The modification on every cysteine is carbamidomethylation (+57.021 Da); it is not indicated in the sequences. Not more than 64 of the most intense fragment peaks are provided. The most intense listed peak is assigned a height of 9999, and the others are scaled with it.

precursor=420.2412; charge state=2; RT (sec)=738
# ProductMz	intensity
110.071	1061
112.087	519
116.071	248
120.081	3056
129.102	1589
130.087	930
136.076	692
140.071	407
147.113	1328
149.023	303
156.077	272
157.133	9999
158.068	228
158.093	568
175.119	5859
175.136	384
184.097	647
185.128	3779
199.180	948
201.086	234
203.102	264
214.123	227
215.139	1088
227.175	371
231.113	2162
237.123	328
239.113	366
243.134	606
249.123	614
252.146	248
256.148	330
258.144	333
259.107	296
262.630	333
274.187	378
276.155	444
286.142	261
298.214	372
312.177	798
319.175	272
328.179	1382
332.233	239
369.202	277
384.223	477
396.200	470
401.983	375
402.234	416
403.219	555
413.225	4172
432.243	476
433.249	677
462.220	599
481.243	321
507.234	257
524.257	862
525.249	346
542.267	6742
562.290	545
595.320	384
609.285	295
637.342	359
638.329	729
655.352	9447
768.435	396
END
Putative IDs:
1. ALLETHR	very high
Modified residues: none | Chemical formula: C36H62N12O11 | Matched intensity: 70% | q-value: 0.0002 | Observed mass: 838.468 Da
Ion assignments:
| m/z | ion |
|---|---|
| 110.07 | Imm-H |
| 112.09 | Imm-R-NH3 |
| 157.13 | a2 |
| 158.09 | y1-NH3 |
| 175.12 | y1 |
| 185.13 | b2 |
| 199.18 | internal LL-CO |
| 215.14 | internal LE-CO |
| 227.18 | internal LL |
| 239.11 | internal TH |
| 243.13 | internal LE |
| 262.63 | y4-H2O++ |
| 298.21 | b3 |
| 312.18 | y2 |
| 319.18 | y5-H2O++ |
| 328.18 | y5++ |
| 396.20 | y3-NH3 |
| 413.23 | y3 |
| 481.24 | internal LETH |
| 524.26 | y4-H2O |
| 542.27 | y4 |
| 637.34 | y5-H2O |
| 638.33 | y5-NH3 |
| 655.35 | y5 |
| 768.44 | y6 |

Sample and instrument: Proteolysis: trypsin. Instrument: Q Exactive (fragmentation by HCD).